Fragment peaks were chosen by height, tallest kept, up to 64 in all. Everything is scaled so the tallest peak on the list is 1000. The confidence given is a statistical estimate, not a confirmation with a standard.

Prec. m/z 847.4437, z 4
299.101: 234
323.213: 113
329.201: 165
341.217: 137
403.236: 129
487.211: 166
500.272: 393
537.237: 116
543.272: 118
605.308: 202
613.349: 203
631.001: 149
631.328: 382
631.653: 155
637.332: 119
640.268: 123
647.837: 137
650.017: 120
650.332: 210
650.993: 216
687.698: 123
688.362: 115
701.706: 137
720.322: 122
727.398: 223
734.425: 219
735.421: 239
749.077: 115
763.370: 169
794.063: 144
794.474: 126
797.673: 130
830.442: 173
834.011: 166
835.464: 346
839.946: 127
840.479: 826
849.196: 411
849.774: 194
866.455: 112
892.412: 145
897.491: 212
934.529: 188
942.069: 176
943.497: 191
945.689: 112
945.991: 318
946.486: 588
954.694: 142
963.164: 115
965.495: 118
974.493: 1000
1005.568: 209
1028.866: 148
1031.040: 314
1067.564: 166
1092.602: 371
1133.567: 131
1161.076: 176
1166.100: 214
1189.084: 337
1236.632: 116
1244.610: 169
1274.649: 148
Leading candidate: AITDVINIGIGGSDLGPLM(+15.99)VTEALKPYSSEGPR
Confidence in the match: very likely
Other candidates: none
PTMs: oxidation on M19
Monoisotopic mass: 3385.7439 Da
Precursor mass error: +0.5 ppm
Bond coverage: 10 of 32
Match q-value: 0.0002
Observed mass: 3385.746 Da
Order not shown by the fragments: A1-V5, G11-D14, P17-K25, P26-R33
Identified fragments: {"y_18++": 974.493, "b_8": 840.479, "y_17++ isotope": 946.486, "b_5": 500.272, "y_23++": 1189.084, "y_17++": 945.991, "y_19++": 1031.040, "b_7": 727.398, "b_9": 897.491, "b_6": 613.349, "y_25+++": 849.774, "y_17+++": 631.001, "y_8": 892.412, "int INI": 341.217, "y_19+++": 687.698, "y_18-H2O++": 965.495, "y_24-H2O++": 1236.632, "y_28+++": 963.164}

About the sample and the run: Sample from Bos taurus. Experimental condition: material: feces; setting: rewilded free-ranging herd, forest and coastal foraging; extract: microbial cell protein, in-gel tryptic digest. The digest was prepared with trypsin. Instrument for these spectra: timsTOF Pro.